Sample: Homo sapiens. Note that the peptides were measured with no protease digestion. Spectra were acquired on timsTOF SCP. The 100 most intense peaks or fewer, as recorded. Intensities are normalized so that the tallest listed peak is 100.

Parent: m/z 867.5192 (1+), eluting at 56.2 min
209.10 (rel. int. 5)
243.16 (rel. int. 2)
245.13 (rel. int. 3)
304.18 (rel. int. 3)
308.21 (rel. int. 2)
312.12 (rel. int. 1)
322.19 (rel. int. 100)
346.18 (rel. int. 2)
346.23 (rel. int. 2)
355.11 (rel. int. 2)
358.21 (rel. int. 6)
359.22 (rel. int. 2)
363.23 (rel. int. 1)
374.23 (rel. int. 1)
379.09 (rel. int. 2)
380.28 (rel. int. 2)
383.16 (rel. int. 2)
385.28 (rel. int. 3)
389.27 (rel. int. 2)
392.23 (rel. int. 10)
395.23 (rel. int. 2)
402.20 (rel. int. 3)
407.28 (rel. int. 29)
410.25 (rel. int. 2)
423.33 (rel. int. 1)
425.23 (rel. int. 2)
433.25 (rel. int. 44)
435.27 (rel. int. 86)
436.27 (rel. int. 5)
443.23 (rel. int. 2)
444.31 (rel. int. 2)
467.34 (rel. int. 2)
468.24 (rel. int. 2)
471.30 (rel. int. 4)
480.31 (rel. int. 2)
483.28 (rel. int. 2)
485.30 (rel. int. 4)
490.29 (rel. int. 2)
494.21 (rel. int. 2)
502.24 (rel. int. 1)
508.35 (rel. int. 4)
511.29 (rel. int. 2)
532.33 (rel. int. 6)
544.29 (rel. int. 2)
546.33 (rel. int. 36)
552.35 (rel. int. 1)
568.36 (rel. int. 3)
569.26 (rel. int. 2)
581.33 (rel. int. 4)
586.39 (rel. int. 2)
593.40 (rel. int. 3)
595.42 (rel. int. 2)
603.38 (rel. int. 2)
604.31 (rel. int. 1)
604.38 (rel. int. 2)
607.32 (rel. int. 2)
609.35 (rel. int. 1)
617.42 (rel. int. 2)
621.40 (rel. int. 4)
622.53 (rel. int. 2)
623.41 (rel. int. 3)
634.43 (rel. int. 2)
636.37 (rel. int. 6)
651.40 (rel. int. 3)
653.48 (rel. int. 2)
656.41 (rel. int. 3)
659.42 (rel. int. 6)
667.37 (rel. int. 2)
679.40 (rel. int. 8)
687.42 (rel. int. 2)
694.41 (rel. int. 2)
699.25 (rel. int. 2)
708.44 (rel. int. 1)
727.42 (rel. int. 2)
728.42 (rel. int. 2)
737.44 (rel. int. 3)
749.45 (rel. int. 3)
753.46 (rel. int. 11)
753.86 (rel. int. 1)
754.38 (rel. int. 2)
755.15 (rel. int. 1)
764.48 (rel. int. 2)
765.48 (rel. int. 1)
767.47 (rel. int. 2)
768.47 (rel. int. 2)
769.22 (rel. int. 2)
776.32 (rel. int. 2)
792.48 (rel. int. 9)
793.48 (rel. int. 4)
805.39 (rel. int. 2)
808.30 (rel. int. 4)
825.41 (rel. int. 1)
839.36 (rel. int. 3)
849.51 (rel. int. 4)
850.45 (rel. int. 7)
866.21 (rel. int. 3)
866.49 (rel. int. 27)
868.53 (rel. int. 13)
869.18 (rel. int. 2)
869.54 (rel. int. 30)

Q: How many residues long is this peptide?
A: It has 8 residues.

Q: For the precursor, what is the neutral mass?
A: 866.512 Da, calculated as (m/z − 1.00728) × 1.

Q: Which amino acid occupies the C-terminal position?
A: Glycine, i.e. G.

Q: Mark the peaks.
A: b3 (322.19); b4 (435.27); y4 (433.25); y5 (546.33); a4 (407.28); b7 (792.48); b6 (679.40); y6 (659.42); internal IPF (358.21); b5 (532.33); b2 (209.10); b4+i (436.27); prec-18 (849.51); b7+i (793.48); internal IIPF (471.30); internal PF (245.13); a6 (651.40); a7 (764.48); internal IPF+i (359.22); a7+i (765.48)

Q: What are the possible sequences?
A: {"AHIIPFLG": "high"}

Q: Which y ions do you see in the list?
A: y4, y5 and y6.

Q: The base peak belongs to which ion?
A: m/z 322.19: b3, the first 3 residues (AHI), charge 1+.

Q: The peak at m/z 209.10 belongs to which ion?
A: m/z 209.10: b2, the first 2 residues (AH), charge 1+.